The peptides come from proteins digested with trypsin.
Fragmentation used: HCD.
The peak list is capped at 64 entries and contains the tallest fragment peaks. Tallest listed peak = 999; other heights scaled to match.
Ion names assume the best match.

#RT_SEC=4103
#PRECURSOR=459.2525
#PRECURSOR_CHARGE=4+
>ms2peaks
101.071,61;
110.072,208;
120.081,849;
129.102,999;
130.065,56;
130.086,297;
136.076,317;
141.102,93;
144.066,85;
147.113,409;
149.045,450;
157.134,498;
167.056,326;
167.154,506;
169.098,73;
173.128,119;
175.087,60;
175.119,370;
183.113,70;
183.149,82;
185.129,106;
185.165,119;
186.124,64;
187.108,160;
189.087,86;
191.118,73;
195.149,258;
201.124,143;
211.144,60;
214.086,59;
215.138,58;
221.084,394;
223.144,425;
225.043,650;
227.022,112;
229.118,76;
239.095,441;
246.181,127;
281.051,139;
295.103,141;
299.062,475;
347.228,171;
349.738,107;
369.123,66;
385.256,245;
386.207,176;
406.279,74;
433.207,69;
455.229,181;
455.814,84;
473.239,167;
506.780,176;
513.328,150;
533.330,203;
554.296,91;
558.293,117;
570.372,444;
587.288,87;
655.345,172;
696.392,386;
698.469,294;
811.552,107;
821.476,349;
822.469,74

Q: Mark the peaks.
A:
y1: 175.119
y3: 385.256
y5: 570.372
y6: 698.469
y6^2: 349.738
y7: 811.552
y7^2: 406.279
y8^2: 455.814
y9^2: 513.328
b2: 185.129
a2: 157.134
Imm-F: 120.081

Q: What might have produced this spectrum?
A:
1. ALDTM(+15.99)NFDVIKGKPIR, probability 99%